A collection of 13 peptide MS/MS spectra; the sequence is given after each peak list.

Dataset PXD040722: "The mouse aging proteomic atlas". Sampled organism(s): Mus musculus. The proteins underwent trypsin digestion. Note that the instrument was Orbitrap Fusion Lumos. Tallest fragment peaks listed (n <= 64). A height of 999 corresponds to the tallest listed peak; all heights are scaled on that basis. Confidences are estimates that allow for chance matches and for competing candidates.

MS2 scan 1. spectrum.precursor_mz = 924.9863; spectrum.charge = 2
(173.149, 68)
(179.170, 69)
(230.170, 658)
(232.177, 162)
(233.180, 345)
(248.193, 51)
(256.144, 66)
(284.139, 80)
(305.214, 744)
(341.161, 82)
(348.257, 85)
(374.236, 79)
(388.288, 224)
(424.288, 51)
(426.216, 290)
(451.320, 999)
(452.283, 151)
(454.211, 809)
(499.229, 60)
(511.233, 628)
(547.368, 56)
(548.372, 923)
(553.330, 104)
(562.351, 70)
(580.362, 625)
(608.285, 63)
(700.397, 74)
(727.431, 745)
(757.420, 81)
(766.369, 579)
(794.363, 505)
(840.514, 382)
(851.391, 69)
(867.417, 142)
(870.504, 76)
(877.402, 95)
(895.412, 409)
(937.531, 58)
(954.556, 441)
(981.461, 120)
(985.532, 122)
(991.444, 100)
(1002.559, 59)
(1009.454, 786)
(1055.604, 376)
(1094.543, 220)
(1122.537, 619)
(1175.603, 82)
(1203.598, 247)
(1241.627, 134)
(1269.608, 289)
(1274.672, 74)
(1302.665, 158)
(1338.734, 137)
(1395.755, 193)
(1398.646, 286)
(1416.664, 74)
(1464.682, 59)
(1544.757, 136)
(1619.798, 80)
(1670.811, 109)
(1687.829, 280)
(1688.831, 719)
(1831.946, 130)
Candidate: [+304.2071]-C[+45.9877]GPWTNLFEK[+304.2071] - 90%
Interpreted peaks: 451.320 y1, 454.211 b1, 1009.454 b6, 727.431 y3, 305.214 whole tag, 511.233 b2, 580.362 y2, 1122.537 b7, 766.369 a4, 794.363 b4, 954.556 y5, 895.412 b5, 840.514 y4, 1055.604 y6, 426.216 a1, 1269.608 b8, 1398.646 b9, 1094.543 a7, 1395.755 y9, 867.417 a5, 1338.734 y8, 981.461 a6, 991.444 b6-H2O, 877.402 b5-H2O, 341.161 internal GPW, 284.139 internal PW, 562.351 y2-H2O, 256.144 internal PW-CO, 608.285 b3, 499.229 internal PWTN, 937.531 y5-NH3

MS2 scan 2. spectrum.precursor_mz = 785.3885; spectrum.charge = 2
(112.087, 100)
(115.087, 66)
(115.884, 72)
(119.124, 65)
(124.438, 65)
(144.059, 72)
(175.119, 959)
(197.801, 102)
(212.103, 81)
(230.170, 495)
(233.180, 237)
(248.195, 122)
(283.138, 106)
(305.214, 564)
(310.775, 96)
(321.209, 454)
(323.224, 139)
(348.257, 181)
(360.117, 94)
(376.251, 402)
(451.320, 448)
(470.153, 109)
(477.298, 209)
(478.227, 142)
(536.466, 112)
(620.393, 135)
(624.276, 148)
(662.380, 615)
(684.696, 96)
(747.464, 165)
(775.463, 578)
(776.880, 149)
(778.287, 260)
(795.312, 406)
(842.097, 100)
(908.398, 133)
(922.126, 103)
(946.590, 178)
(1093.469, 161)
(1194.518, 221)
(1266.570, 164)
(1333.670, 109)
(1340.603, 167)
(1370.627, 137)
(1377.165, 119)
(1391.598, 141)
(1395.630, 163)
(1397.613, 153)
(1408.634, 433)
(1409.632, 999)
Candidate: [+304.2071]-ATANLPAC[+45.9877]STDR - 90%
Interpreted peaks: 175.119 y1, 662.380 b4, 775.463 b5, 305.214 whole tag, 795.312 y7, 376.251 b1, 778.287 y7-NH3, 1194.518 y11, 477.298 b2, 348.257 a1, 747.464 a5, 1093.469 y10, 776.880 precursor-NH3++, 478.227 y4, 908.398 y8, 112.087 immonium R-NH3

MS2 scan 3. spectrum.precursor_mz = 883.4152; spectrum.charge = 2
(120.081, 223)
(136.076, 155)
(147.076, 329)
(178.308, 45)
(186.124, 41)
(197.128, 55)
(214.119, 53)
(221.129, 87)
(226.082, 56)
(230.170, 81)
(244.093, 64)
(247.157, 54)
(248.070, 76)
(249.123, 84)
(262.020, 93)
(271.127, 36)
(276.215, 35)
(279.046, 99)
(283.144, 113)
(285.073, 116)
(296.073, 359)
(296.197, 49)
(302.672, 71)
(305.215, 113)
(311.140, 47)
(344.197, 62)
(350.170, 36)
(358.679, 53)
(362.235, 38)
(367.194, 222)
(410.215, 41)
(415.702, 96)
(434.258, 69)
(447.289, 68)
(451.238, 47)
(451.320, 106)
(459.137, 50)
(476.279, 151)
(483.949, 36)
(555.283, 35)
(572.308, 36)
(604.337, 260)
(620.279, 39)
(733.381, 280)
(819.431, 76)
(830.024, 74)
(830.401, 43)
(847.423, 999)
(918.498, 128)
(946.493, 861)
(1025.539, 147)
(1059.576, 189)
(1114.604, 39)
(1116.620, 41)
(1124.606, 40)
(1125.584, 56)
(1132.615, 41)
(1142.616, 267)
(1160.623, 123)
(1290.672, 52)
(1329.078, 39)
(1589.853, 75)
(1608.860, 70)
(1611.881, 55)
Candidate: [+304.2071]-GNQENVLTFYC[+45.9877]Q - 90%
Interpreted peaks: 847.423 b5, 946.493 b6, 296.073 y2, 147.076 y1, 733.381 b4, 1142.616 b8-H2O, 604.337 b3, 120.081 immonium F, 1059.576 b7, 136.076 immonium Y, 476.279 b2, 918.498 a6, 1160.623 b8, 283.144 internal FY-CO, 305.215 whole tag, 279.046 y2-NH3, 221.129 internal TF-CO, 249.123 internal TF, 819.431 a5, 244.093 internal EN, 226.082 internal EN-H2O, 214.119 internal NV, 1290.672 b9-NH3, 459.137 y3, 311.140 internal FY, 830.401 b5-NH3, 186.124 internal NV-CO, 362.235 b1

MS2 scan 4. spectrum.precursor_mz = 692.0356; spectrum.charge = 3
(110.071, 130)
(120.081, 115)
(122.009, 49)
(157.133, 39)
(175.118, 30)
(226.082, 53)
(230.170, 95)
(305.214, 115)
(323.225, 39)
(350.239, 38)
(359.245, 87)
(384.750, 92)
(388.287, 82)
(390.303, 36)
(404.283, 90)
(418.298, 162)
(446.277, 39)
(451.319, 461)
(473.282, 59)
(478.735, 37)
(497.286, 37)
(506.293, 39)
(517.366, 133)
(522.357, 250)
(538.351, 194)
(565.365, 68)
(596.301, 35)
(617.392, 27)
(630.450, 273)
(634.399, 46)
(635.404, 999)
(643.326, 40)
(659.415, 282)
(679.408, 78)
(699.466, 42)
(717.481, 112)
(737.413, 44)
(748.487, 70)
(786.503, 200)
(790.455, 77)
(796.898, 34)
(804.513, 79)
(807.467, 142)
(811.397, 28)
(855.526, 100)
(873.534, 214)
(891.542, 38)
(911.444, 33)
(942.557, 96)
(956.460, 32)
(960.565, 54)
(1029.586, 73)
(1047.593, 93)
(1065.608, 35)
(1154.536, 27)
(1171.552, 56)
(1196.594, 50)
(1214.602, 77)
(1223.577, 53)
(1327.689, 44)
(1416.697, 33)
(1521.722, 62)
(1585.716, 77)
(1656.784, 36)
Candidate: [+304.2071]-IFNQC[+45.9877]TNIMHAK[+304.2071] - 90%
Interpreted peaks: 451.319 y1, 659.415 y3, 522.357 y2, 418.298 b1, 807.467 b4, 110.071 immonium H, 120.081 immonium F, 305.214 whole tag, 679.408 b3, 790.455 y4, 565.365 b2, 1171.552 b7, 1656.784 y11, 390.303 a1, 956.460 b5, 1154.536 b7-NH3

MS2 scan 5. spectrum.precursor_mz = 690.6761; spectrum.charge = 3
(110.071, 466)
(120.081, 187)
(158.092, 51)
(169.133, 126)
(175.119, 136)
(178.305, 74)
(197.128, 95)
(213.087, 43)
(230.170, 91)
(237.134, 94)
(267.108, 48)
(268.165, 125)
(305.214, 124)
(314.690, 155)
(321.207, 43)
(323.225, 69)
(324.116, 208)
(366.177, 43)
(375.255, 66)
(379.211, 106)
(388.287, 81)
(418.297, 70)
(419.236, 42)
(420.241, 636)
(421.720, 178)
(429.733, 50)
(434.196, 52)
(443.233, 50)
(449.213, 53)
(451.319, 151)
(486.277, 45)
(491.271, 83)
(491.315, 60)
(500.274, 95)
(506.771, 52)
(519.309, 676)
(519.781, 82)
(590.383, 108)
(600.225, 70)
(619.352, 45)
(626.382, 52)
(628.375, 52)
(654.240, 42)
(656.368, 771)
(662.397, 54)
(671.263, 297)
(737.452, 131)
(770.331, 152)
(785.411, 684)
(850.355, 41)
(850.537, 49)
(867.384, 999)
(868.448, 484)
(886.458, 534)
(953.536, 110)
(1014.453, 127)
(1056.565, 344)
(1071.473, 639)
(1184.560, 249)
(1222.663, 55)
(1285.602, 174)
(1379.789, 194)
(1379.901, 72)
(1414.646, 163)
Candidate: [+304.2071]-DVHETLGFPVAFEC[+45.9877]R - 90%
Interpreted peaks: 867.384 y7, 656.368 b3, 785.411 b4, 519.309 b2, 1071.473 y9, 420.241 b1, 886.458 b5, 868.448 b5-H2O, 110.071 immonium H, 1056.565 b7, 671.263 y5, 1184.560 y10, 324.116 y2, 120.081 immonium F, 1285.602 y11, 1414.646 y12, 770.331 y6, 175.119 y1, 1014.453 y8, 169.133 internal PV-CO, 268.165 internal PVA, 305.214 whole tag, 500.274 b6++, 197.128 internal PV, 237.134 internal VH, 491.271 b6-H2O++, 519.781 b7-H2O++, 600.225 y4, 491.315 a2, 628.375 a3, 434.196 y7++, 158.092 y1-NH3, 267.108 internal HE, 366.177 internal VHE, 654.240 y5-NH3, 850.355 y7-NH3

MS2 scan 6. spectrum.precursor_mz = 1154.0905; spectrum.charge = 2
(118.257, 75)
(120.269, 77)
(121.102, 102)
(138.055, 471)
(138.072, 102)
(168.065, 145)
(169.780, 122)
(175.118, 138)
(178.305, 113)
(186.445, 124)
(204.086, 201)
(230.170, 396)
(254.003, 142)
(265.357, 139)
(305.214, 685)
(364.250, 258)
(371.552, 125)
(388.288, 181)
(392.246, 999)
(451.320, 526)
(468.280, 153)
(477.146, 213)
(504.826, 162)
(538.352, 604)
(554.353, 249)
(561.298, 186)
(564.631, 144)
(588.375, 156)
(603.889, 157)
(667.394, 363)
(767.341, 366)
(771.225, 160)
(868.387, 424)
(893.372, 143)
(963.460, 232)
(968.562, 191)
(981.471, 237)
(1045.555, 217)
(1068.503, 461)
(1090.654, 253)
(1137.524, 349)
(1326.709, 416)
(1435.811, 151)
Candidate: [+304.2071]-SPC[+45.9877]ETISSPSSTLESK[+304.2071] - 90%
Interpreted peaks: 392.246 b1, 305.214 whole tag, 538.352 y2, 451.320 y1, 1068.503 b7, 868.387 b5, 1326.709 y10, 767.341 b4, 667.394 y3, 1137.524 b8-H2O, 364.250 a1, 981.471 b6, 963.460 b6-H2O, 477.146 internal PC[+45.9877]ET, 968.562 y6

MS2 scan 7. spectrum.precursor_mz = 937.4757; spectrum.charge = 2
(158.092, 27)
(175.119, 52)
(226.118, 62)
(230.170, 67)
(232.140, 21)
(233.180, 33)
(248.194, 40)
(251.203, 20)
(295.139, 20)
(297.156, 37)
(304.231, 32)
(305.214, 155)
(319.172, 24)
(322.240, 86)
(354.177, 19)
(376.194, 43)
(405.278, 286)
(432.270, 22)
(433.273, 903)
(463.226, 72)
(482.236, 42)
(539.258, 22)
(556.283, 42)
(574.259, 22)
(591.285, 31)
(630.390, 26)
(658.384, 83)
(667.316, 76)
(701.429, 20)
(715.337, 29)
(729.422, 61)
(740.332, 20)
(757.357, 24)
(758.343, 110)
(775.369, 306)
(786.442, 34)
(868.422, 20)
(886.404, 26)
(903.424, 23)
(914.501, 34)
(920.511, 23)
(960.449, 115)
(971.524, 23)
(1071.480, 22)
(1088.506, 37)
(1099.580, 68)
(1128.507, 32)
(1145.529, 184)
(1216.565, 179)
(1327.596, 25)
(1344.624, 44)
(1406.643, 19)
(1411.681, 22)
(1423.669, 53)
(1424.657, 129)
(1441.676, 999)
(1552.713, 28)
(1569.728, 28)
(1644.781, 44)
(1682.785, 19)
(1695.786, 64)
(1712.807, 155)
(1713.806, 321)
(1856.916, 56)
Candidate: (tmtpro)-QPQAGQGQPSQSGSGR - 99%
PTMs: a TMTpro tag on the N-terminus
Interpreted peaks: 1441.676 y15, 433.273 b1, 775.369 y8, 405.278 a1, 1145.529 y12, 1216.565 y13, 305.214 whole tag, 1424.657 y15-NH3, 960.449 y10, 758.343 y8-NH3, 658.384 b3, 463.226 y5, 1099.580 b8, 226.118 internal PQ, 729.422 b4, 1423.669 y15-H2O, 175.119 y1, 1344.624 y14, 376.194 y4, 482.236 internal PQAGQ, 297.156 internal PQA, 1088.506 y11, 914.501 b6, 786.442 b5, 1128.507 y12-NH3, 591.285 y6, 158.092 y1-NH3, 886.404 y9-NH3, 630.390 a3, 1327.596 y14-NH3, 757.357 y8-H2O, 319.172 y3, 903.424 y9, 971.524 b7, 1071.480 y11-NH3, 574.259 y6-NH3, 539.258 internal PQAGQG, 232.140 y2, 701.429 a4, 354.177 internal PQAG

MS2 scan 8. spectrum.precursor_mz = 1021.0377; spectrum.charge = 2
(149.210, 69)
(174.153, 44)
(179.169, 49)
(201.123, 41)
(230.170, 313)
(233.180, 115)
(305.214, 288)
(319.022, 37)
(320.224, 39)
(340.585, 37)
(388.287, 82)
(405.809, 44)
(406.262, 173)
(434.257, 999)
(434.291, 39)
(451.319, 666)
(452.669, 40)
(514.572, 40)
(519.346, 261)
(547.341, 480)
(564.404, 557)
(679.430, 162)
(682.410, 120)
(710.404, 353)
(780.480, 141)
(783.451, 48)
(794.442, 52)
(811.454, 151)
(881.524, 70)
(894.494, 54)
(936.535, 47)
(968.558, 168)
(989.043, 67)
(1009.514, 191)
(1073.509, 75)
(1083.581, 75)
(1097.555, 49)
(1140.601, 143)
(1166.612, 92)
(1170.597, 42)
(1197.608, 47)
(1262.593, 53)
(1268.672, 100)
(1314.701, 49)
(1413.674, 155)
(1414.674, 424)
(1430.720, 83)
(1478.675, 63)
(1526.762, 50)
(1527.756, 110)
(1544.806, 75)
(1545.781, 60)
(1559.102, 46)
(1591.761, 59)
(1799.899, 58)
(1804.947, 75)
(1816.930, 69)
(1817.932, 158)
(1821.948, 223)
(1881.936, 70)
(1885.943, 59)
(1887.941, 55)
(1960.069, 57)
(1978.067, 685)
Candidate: (tmtpro)-EIYTM(ox)DSTTDIK(tmtpro) - 99%
PTMs: a TMTpro tag on the N-terminus, oxidation on M5 and a TMTpro tag on K12
Interpreted peaks: 434.257 b1, 451.319 y1, 564.404 y2, 547.341 b2, 710.404 b3, 305.214 whole tag, 519.346 a2, 1009.514 b6-CH4SO, 406.262 a1, 968.558 y6, 679.430 y3, 1413.674 b10-CH4SO, 811.454 b4, 780.480 y4, 682.410 a3, 1073.509 b6, 1083.581 y7, 881.524 y5, 989.043 precursor-CH4SO++, 894.494 b5-CH4SO, 1526.762 b11-CH4SO, 783.451 a4, 434.291 y1-NH3

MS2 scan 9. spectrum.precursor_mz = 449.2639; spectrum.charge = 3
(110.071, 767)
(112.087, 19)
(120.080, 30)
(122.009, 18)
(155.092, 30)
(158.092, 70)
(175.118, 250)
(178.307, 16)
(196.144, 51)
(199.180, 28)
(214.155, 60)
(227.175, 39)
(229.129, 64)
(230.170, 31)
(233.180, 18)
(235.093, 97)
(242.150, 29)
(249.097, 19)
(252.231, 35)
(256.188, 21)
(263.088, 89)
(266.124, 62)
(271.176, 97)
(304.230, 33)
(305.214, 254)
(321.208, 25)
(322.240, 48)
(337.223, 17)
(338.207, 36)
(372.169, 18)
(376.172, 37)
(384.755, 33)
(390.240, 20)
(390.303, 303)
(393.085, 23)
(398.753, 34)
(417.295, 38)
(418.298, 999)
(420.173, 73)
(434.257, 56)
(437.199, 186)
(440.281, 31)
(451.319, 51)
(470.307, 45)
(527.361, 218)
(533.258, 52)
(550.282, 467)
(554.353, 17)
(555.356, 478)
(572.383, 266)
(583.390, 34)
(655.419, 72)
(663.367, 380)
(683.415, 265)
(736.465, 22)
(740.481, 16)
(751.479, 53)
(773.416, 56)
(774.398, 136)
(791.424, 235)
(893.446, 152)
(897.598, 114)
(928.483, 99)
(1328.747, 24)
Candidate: [+304.2071]-LHQILC[+45.9877]LR - 90%
Interpreted peaks: 418.298 b1, 110.071 immonium H, 555.356 b2, 550.282 y4, 663.367 y5, 390.303 a1, 683.415 b3, 305.214 whole tag, 175.118 y1, 791.424 y6, 527.361 a2, 437.199 y3, 774.398 y6-NH3, 928.483 y7, 271.176 y2-NH3, 235.093 internal LC[+45.9877]-CO, 263.088 internal LC[+45.9877], 420.173 y3-NH3, 655.419 a3, 158.092 y1-NH3, 266.124 internal HQ, 214.155 internal QI-CO, 533.258 y4-NH3, 227.175 internal IL, 376.172 internal ILC[+45.9877], 398.753 b4++, 242.150 internal QI, 199.180 internal IL-CO, 390.240 b4-NH3++, 112.087 immonium R-NH3

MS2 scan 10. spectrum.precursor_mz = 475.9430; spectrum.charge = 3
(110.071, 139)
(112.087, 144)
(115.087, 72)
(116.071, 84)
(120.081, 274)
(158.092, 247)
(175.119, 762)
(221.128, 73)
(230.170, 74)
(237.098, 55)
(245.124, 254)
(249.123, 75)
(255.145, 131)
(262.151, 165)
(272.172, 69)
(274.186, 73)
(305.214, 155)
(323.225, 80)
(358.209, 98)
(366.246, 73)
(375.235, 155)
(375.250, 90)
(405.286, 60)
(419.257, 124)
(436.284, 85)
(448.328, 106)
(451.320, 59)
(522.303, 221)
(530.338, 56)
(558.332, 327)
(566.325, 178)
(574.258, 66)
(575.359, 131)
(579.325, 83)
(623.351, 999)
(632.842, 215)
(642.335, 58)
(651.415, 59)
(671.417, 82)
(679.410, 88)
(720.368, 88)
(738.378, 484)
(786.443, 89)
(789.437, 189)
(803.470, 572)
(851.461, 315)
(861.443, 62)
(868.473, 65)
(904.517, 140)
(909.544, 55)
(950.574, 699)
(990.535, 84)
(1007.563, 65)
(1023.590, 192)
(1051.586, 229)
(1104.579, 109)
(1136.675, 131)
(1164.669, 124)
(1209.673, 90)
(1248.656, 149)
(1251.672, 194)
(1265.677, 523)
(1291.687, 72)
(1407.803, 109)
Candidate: (tmtpro)-NRLDTFLSR - 99%
PTMs: a TMTpro tag on the N-terminus
Interpreted peaks: 623.351 y5, 175.119 y1, 803.470 b4, 738.378 y6, 558.332 b2-NH3, 851.461 y7, 120.081 immonium F, 245.124 y2-NH3, 158.092 y1-NH3, 1051.586 b6, 522.303 y4, 1023.590 a6, 262.151 y2, 305.214 whole tag, 375.235 y3, 112.087 immonium R-NH3, 904.517 b5, 575.359 b2, 1136.675 a7, 1164.669 b7, 419.257 b1, 358.209 y3-NH3, 786.443 b4-NH3, 720.368 y6-H2O, 990.535 y8-NH3, 671.417 b3-NH3, 249.123 internal TF, 221.128 internal TF-CO, 1007.563 y8

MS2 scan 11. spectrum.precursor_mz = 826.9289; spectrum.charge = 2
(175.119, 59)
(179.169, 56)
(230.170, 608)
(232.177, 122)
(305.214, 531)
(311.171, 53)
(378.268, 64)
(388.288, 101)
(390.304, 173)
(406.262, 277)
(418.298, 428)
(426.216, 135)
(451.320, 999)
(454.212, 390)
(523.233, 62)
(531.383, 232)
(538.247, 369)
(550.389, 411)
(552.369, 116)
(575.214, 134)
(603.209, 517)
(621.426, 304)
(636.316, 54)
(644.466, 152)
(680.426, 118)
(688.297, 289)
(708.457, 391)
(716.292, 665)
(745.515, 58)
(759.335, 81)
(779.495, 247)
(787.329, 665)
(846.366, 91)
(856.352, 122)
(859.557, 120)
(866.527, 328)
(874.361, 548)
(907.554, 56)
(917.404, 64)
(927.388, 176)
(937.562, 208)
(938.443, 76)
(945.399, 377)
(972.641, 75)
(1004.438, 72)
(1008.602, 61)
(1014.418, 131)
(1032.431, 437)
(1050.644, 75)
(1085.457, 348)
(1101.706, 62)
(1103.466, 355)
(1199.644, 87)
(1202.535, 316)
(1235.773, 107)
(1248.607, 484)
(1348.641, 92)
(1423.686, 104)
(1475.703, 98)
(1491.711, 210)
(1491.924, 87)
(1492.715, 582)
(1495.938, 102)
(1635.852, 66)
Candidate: [+304.2071]-C[+45.9877]C[+45.9877]LASASAVK[+304.2071] - 90%
Interpreted peaks: 451.320 y1, 716.292 b3, 787.329 b4, 874.361 b5, 305.214 whole tag, 603.209 b2, 1032.431 b7, 550.389 y2, 708.457 y4, 454.212 b1, 945.399 b6, 1103.466 b8, 1085.457 b8-H2O, 866.527 y6, 1202.535 b9, 621.426 y3, 688.297 a3, 779.495 y5, 937.562 y7, 927.388 b6-H2O, 426.216 a1, 575.214 a2, 1014.418 b7-H2O, 856.352 b5-H2O, 846.366 a5, 1199.644 y9, 759.335 a4, 1050.644 y8, 1004.438 a7, 917.404 a6

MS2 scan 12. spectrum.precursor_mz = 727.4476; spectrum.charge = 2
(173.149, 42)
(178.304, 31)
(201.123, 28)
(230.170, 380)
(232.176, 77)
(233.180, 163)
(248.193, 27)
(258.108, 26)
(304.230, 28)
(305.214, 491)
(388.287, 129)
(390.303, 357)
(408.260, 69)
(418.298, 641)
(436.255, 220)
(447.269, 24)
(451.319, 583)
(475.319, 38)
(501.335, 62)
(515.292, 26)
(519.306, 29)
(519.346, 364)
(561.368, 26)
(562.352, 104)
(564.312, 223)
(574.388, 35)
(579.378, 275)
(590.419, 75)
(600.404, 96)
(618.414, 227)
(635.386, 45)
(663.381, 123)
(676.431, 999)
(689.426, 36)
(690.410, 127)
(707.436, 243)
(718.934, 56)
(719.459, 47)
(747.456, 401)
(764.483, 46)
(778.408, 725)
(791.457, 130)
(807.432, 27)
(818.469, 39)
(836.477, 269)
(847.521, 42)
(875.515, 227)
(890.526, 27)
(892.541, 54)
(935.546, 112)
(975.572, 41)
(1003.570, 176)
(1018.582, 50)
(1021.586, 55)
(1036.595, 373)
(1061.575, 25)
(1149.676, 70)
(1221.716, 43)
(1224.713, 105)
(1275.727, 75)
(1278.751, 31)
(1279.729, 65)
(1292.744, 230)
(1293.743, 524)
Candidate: (tmtpro)-ITVEQQK(tmtpro) - 99%
PTMs: a TMTpro tag on the N-terminus and a TMTpro tag on K7
Interpreted peaks: 418.298 b1, 451.319 y1, 305.214 whole tag, 747.456 b4, 1036.595 y6, 519.346 b2, 390.303 a1, 579.378 y2, 836.477 y4, 707.436 y3, 618.414 b3, 875.515 b5, 1003.570 b6, 690.410 y3-NH3, 935.546 y5, 562.352 y2-NH3, 600.404 b3-H2O, 590.419 a3, 501.335 b2-H2O, 718.934 precursor-NH3++, 1018.582 y6-H2O, 719.459 a4, 847.521 a5, 975.572 a6, 818.469 y4-H2O, 689.426 y3-H2O, 201.123 internal TV, 258.108 internal EQ, 561.368 y2-H2O

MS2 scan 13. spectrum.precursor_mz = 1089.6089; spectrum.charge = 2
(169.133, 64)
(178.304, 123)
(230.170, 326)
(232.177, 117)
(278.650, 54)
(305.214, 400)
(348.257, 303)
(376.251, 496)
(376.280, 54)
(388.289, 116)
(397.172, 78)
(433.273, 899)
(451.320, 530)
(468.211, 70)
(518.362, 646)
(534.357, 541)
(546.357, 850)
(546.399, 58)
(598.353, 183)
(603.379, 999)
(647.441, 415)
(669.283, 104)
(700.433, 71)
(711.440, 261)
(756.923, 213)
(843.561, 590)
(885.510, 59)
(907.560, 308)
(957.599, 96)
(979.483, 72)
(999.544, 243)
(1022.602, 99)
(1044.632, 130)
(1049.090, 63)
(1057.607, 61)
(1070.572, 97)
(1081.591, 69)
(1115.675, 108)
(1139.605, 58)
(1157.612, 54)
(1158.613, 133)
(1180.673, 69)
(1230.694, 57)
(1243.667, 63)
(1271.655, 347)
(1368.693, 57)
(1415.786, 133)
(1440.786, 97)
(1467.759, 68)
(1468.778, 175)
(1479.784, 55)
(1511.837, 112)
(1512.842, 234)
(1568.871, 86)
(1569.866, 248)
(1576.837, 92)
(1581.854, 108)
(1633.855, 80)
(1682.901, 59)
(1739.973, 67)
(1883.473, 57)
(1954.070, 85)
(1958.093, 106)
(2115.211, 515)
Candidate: (tmtpro)-AGIGPPSDASNPVLM(ox)K(tmtpro) - 99%
PTMs: a TMTpro tag on the N-terminus, oxidation on M15 and a TMTpro tag on K16
Interpreted peaks: 603.379 b4, 433.273 b2, 546.357 b3, 518.362 a3, 843.561 y5-CH4SO, 534.357 y2-CH4SO, 451.320 y1, 376.251 b1, 647.441 y3-CH4SO, 305.214 whole tag, 1271.655 b11, 907.560 y5, 348.257 a1, 711.440 y3, 999.544 b8, 598.353 y2, 1044.632 y7-CH4SO, 1511.837 y12-CH4SO, 1115.675 y8-CH4SO, 1070.572 b9, 957.599 y6-CH4SO, 397.172 internal PPSD, 700.433 b5, 468.211 internal PPSDA, 1243.667 a11, 1057.607 precursor-CH4SO++, 1139.605 b10-H2O, 1230.694 y9-CH4SO, 1157.612 b10